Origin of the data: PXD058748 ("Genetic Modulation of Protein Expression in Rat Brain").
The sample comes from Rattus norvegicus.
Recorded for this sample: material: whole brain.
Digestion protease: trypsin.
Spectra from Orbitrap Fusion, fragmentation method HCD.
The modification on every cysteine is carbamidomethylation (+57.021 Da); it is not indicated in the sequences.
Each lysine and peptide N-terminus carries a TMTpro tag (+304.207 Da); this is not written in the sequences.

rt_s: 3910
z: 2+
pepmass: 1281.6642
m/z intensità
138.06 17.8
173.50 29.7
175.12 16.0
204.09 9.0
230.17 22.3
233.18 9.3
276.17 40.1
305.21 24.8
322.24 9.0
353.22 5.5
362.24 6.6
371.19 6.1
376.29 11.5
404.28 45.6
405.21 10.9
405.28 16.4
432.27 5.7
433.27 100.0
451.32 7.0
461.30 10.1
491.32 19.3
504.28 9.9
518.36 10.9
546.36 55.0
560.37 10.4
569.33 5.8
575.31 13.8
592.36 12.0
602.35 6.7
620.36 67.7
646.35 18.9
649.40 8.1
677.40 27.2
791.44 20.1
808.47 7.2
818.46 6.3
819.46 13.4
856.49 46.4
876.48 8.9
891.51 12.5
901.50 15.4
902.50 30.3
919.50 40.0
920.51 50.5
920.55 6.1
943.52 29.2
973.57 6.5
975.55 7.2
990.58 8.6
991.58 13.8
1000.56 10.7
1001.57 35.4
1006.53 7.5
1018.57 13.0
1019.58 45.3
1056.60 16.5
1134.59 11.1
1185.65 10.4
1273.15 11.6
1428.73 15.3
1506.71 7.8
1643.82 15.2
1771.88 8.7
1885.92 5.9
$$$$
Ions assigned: 175.12 y1 +R, 276.17 y2 +T, 405.21 y3 +E, 504.28 y4 +V, 575.31 y5 +A, 646.35 y6 +A, 856.49 y8 +PI, 943.52 y9 +S, 1056.60 y10 +L, 1185.65 y11 +E, 1428.73 y13 +NE, 1643.82 y15 +SQ, 1771.88 y16 +Q, 1885.92 y17 +N, 433.27 b1 +Q, 546.36 b2 +L, 677.40 b3 +M, 791.44 b4 +N, 919.50 b5 +Q, 1006.53 b6 +S, 1134.59 b7 +Q, 1506.71 b10 +NEE, 901.50 b5-H2O, 405.28 a1, 518.36 a2, 649.40 a3, 891.51 a5, 1273.15 precursor-NH3^2+, 353.22 internal-PIAA, 371.19 internal-AAVE, 305.21 tag ion
Plausible peptides:
#1 QLMNQSQNEELSPIAAVETR [confident, 99%]
Mods: only the fixed ones | Monoisotopic mass: 2561.3080 Da | Error: +2.3 ppm | Bond coverage: 17 of 19 | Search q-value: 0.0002 | Organism: Rattus norvegicus | Residues whose order the peaks leave open: N8-E9, P13-I14